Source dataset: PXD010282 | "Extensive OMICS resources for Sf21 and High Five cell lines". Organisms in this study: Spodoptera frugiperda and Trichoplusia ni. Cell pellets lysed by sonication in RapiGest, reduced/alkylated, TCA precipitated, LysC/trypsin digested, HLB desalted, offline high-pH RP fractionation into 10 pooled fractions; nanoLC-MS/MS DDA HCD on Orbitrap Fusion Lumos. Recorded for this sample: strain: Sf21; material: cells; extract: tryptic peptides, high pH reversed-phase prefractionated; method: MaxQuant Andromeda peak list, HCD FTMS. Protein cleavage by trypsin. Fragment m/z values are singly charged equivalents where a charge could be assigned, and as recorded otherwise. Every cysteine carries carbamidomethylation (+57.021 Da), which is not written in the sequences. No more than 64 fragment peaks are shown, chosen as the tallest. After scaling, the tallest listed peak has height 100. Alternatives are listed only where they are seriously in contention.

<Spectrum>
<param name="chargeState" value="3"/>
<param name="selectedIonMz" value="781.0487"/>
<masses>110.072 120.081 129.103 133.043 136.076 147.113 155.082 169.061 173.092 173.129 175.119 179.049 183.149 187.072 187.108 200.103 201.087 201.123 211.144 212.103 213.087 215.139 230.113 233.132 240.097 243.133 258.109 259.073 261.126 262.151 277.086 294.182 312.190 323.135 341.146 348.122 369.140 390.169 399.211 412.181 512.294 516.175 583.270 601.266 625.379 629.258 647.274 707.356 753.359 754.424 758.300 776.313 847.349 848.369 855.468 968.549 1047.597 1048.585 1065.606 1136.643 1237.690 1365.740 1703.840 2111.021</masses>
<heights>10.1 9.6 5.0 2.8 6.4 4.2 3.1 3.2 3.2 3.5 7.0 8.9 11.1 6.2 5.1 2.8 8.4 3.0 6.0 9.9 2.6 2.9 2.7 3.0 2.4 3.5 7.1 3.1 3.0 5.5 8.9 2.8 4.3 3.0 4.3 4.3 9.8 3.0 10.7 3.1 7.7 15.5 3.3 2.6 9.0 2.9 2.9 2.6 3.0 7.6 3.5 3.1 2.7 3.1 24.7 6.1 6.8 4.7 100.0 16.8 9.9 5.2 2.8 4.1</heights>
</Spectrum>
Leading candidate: EGAEM[Oxidation]IEAEGATAPLTELLHSR
How sure: secure
Mods: oxidation on M5; Calculated mass: 2340.1267 Da; Intensity explained: 80%; Neutral mass: 2340.124 Da
Marked peaks: y9 (1065.606), y7 (855.468), y10 (1136.643), b5-H2O (516.175), int(PL-CO) (183.149), y3 (399.211), imm(H) (110.072), y11 (1237.690), b4-H2O (369.140), y5 (625.379), int(EM[Oxidation]) (277.086), int(AE) (201.087), y4 (512.294), y6 (754.424), b3 (258.109), y1 (175.119), y9-H2O (1047.597), b2 (187.072), y8 (968.549), int(PL) (211.144), y2 (262.151), y13 (1365.740), y9-NH3 (1048.585), int(AEM[Oxidation]) (348.122), int(PLT) (312.190), b7-H2O (758.300), int(IE) (243.133), b6-CH4SO (583.270), b2-H2O (169.061), int(AT) (173.092), int(EM[Oxidation]-H2O) (259.073), int(AT-H2O) (155.082), b7 (776.313), int(M[Oxidation]I-CO) (233.132), int(EM[Oxidation]I) (390.169), int(M[Oxidation]I) (261.126), int(LT) (215.139), b6-H2O (629.258), b6 (647.274), int(PLT-H2O) (294.182), a3 (230.113), b8 (847.349), b3-H2O (240.097)